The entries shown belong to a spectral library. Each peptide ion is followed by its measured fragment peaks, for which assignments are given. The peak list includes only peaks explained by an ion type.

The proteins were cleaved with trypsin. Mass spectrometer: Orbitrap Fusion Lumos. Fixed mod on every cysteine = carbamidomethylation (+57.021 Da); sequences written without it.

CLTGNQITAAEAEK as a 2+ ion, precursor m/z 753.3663
129.1014	16	y1-H2O
133.0434	14	a1
147.1124	17	y1
159.0771	6	internal TG
246.1267	100	a2
274.1219	22	b2
347.1932	18	y3
375.1672	19	b3
476.2385	17	y4
547.2706	24	y5
618.3013	19	y6
719.3522	27	y7
1232.6055	23	y12
Chance of being right: 99%

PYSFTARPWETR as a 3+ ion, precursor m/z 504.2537
136.0752	10	immonium Y
175.1186	6	y1
233.1282	17	a2
251.1028	1	internal YS
261.1234	3	b2
276.1668	17	y2
688.3431	14	y5
827.4186	3	y6-NH3
898.4567	5	y7-NH3
999.5040	8	y8-NH3
1016.5291	4	y8
1146.5734	2	y9-NH3
1163.5972	10	y9
1232.6169	6	y10-H2O
1250.6289	89	y10
1395.6863	12	y11-H2O
1413.6948	100	y11
Chance of being right: 99%

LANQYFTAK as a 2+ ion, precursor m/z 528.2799
101.0697	4	immonium Q
120.0807	8	immonium F
129.1021	15	y1-H2O
130.0866	6	y1-NH3
136.0756	12	immonium Y
147.1128	20	y1
157.1336	67	a2
185.1285	40	b2
186.0875	5	internal AN
200.1390	4	y2-H2O
218.1502	19	y2
243.1084	21	internal NQ
249.1239	4	internal FT
299.1720	6	b3
311.1380	4	internal YF
314.1464	8	internal ANQ
319.1981	39	y3
406.1723	18	internal NQY
412.1868	5	internal YFT
436.2173	5	y7^2
448.2553	4	y4-H2O
466.2655	49	y4
477.2100	4	internal ANQY
553.2411	6	internal NQYF
629.3282	64	y5
739.3767	6	y6-H2O
740.3608	24	y6-NH3
757.3867	31	y6
854.4026	22	y7-NH3
871.4292	100	y7
925.4375	24	y8-NH3
942.4663	90	y8
Chance of being right: 99%

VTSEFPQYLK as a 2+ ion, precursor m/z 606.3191
120.0807	27	immonium F
130.0858	11	y1-NH3
136.0756	32	immonium Y
147.1124	21	y1
171.0762	7	internal TS-H2O
173.1283	38	a2
183.1123	14	b2-H2O
189.0859	7	internal TS
201.1232	27	b2
217.0814	8	internal SE
226.1182	21	internal PQ
260.1954	7	y2
270.1455	8	b3-H2O
324.6874	6	y5^2
389.1831	23	internal PQY
423.2603	16	y3
502.2651	10	internal PQYL
551.3179	6	y4
648.3695	100	y5
795.4336	34	y6
924.4801	13	y7
1011.5137	71	y8
1112.5468	16	y9
Chance of being right: 99%

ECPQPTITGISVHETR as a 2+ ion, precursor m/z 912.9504
175.1189	5	y1
181.0975	2	internal PT-H2O
198.1234	5	internal PQ-CO
199.1079	2	internal PT
226.1187	20	internal PQ
262.0859	2	a2
267.1094	1	internal HE
272.0706	3	b2-H2O
276.1665	5	y2
290.0808	9	b2
386.1510	3	internal CPQ
405.2096	2	y3
525.2413	2	y4-NH3
542.2681	5	y4
641.3313	2	y5
710.8800	2	y13-H2O^2
728.3692	10	y6
841.4524	3	y7
898.4746	16	y8
981.5072	1	y9-H2O
982.4962	2	y9-NH3
999.5225	29	y9
1112.6051	11	y10
1213.6531	9	y11
1292.6953	11	y12-H2O
1310.7056	100	y12
1421.7373	4	y13-NH3
1438.7559	3	y13
1535.8210	14	y14
1824.9020	5	precursor
Chance of being right: 99%